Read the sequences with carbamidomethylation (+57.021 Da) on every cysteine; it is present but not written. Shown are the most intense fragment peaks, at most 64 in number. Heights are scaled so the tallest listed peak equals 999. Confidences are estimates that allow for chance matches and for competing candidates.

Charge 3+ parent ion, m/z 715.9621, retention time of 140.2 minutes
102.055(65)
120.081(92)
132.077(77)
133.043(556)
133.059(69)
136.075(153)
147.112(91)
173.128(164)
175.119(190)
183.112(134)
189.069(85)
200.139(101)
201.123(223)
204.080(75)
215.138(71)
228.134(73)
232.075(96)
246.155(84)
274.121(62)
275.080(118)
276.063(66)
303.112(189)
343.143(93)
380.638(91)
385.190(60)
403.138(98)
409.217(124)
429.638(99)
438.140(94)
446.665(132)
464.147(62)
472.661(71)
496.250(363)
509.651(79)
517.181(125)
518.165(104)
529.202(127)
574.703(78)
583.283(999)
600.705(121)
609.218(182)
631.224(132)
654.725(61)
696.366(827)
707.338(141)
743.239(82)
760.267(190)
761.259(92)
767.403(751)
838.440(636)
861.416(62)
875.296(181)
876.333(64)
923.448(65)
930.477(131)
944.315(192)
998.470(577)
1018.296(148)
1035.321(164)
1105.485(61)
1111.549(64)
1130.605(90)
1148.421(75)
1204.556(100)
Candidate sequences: {"NCQNNEDCLCAALSSYAR": "99%"}
Elemental formula: C83H132N28O33S3; Monoisotopic mass: 2144.8674 Da; Mass error: -1.4 ppm; Intensity explained: 71%; Bond coverage: 16 of 17; Protein: Mucin-2 (MUC2, Q02817); Neutral mass: 2144.864 Da; Order not shown by the fragments: N1-C2
Interpreted peaks:
* 175.119 = y1
* 246.155 = y2
* 409.217 = y3
* 496.250 = y4
* 583.283 = y5
* 696.366 = y6
* 767.403 = y7
* 838.440 = y8
* 998.470 = y9
* 1111.549 = y10
* 275.080 = b2
* 403.138 = b3
* 517.181 = b4
* 631.224 = b5
* 760.267 = b6
* 875.296 = b7
* 1035.321 = b8
* 743.239 = b6-NH3
* 1018.296 = b8-NH3
* 173.128 = internal LS-CO
* 183.112 = internal LS-H2O
* 201.123 = internal LS
* 204.080 = internal CA-CO
* 232.075 = internal CA
* 274.121 = internal CL
* 276.063 = internal DC
* 303.112 = internal CAA
* 102.055 = imm(E)
* 133.043 = imm(C(cam))
* 136.075 = imm(Y)

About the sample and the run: Sample origin: Homo sapiens. Conditions of this sample: material: colorectal tissue, microdissected cells (FFPE); clinical group: normal mucosa. The fragmentation method was HCD.